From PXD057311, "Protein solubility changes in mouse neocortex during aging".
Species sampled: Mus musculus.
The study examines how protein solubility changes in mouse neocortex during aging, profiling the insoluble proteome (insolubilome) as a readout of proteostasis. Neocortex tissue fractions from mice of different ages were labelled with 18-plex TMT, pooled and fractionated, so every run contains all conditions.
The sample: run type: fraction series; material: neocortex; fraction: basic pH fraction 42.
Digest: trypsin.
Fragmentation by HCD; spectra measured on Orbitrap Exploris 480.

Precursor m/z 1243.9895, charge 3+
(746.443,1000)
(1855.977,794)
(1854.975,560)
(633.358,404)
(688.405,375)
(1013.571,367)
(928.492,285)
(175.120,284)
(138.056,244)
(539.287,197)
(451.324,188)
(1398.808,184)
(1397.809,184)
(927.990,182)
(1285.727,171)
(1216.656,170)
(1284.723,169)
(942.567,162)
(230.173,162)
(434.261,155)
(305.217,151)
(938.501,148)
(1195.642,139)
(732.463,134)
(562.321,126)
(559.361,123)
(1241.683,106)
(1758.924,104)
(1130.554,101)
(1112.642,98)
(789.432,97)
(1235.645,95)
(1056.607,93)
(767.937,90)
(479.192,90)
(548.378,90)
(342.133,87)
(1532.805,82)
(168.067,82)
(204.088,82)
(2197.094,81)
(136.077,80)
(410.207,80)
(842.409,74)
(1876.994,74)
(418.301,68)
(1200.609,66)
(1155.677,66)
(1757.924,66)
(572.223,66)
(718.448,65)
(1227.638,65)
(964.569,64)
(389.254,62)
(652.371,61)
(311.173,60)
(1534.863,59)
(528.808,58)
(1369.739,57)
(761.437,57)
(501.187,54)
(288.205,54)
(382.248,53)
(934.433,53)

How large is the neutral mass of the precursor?
Multiplying (m/z − 1.00728) by 3 gives a neutral mass of 3728.947 Da.

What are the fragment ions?
| m/z | ion |
|---|---|
| 175.12 | y1 +R |
| 288.21 | y2 +L |
| 389.25 | y3 +T |
| 559.36 | y5 +AV |
| 688.41 | y6 +E |
| 1013.57 | y9 +PLD |
| 1112.64 | y10 +V |
| 1241.68 | y11 +E |
| 1369.74 | y12 +Q |
| 1532.81 | y13 +Y |
| 1757.92 | y15 +PQ |
| 1854.98 | y16 +P |
| 927.99 | y16^2 |
| 434.26 | b1 +(tmtpro)-E |
| 562.32 | b2 +Q |
| 633.36 | b3 +A |
| 746.44 | b4 +L |
| 942.57 | b6 +PV |
| 1056.61 | b8 +GG |
| 1155.68 | b9 +V |
| 1284.72 | b10 +E |
| 1397.81 | b11 +L |
| 1534.86 | b12 +H |
| 767.94 | b12^2 |
| 938.50 | b15^2 +PED |
| 718.45 | a4 |
| 311.17 | int PVGG |
| 342.13 | int PED |
| 479.19 | int HPED |
| 539.29 | int PVGGVE |
| 136.08 | imm Y |
| 305.22 | intact tag |
| 928.49 | y16^2 iso1 |
| 1285.73 | b10 iso1 |
| 1398.81 | b11 iso1 |
| 1758.92 | y15 iso1 |
| 1855.98 | y16 iso1 |

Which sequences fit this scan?
(tmtpro)-EQALPVGGVELHPEDPPQYQEVPLDEAVTLR
Certainty: near certain

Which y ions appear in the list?
y1, y2, y3, y5, y6, y9, y10, y11, y12, y13, y15 and y16.